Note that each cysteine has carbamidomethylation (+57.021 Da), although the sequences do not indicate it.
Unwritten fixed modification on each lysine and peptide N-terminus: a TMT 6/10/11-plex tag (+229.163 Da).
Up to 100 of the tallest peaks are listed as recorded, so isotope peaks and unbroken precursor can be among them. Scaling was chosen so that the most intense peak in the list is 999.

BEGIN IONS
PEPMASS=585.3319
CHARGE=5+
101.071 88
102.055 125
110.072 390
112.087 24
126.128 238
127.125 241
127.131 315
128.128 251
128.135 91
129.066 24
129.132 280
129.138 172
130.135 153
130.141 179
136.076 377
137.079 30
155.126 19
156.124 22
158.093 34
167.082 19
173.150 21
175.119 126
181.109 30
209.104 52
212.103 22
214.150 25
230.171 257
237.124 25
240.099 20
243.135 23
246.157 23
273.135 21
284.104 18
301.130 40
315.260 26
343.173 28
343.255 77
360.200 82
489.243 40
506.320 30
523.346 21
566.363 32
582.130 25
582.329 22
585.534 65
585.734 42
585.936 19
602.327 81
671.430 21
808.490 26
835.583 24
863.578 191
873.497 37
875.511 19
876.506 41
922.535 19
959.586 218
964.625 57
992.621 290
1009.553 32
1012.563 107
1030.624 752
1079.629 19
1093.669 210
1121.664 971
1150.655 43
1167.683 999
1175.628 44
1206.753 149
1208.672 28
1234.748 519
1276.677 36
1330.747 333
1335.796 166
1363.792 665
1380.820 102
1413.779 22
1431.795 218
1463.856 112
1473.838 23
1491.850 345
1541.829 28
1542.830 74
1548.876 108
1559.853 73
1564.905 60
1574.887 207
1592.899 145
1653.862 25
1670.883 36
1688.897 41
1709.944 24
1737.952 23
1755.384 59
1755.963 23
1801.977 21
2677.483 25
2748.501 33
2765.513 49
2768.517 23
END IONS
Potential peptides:
#1 LYKEELEQTYHAKLENAR: confident, 99%
Calculated mass: 2921.6219 Da
Intensity explained: 90%
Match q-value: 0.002
Organism: Homo sapiens
Precursor neutral mass: 2921.623 Da
Stretches of unproven order: none
Ion assignments: [(1167.68, "y8"), (1121.66, "b5"), (1030.62, "y7"), (1363.79, "b7"), (1234.75, "b6"), (110.07, "Imm-H"), (136.08, "Imm-Y"), (1491.85, "b8"), (1330.75, "y9"), (127.13, "reporter"), (992.62, "b4"), (129.13, "reporter"), (230.17, "tag ion"), (128.13, "reporter"), (127.13, "reporter"), (126.13, "reporter"), (1431.80, "y10"), (959.59, "y6"), (1093.67, "a5"), (1574.89, "b9-H2O"), (863.58, "b3"), (130.14, "reporter"), (129.14, "reporter"), (1335.80, "a7"), (130.14, "reporter"), (1206.75, "a6"), (1592.90, "b9"), (175.12, "y1"), (102.06, "Imm-E"), (1463.86, "a8"), (128.14, "reporter"), (101.07, "Imm-Q"), (360.20, "y3"), (602.33, "y5"), (343.26, "b1"), (1542.83, "y11-NH3"), (1559.85, "y11"), (1564.91, "a9"), (964.63, "a4"), (209.10, "HA internal"), (1150.66, "y8-NH3"), (1688.90, "y12"), (489.24, "y4"), (301.13, "YH internal"), (1670.88, "y12-H2O"), (158.09, "y1-NH3"), (566.36, "HAK internal"), (137.08, "Imm-Y isotope"), (181.11, "HA-CO internal"), (506.32, "b2"), (343.17, "y3-NH3"), (1541.83, "y11-H2O"), (315.26, "a1"), (2677.48, "b16"), (835.58, "a3"), (112.09, "Imm-R-NH3"), (1755.96, "b10"), (246.16, "y2"), (243.14, "EL internal"), (1473.84, "b8-H2O"), (1737.95, "b10-H2O"), (1413.78, "y10-H2O"), (671.43, "AKLE internal"), (1801.98, "y13"), (273.14, "YH-CO internal")]

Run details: In terms of species, the sample is from Homo sapiens. Conditions of this sample: strain: iPSC line with NKX2-1 GFP and SFTPC tdTomato reporters; material: iPSC-derived alveolar epithelial type 2 cells; genotype: doxycycline-inducible KRAS G12D in AAVS1; extract: whole proteome; tmt mix: doxycycline vs vehicle. Enzyme used for proteolysis: trypsin. Recorded on Q Exactive HF-X. These are deconvoluted peaks, so an ion of higher charge, the precursor included, can appear at its 1+ m/z.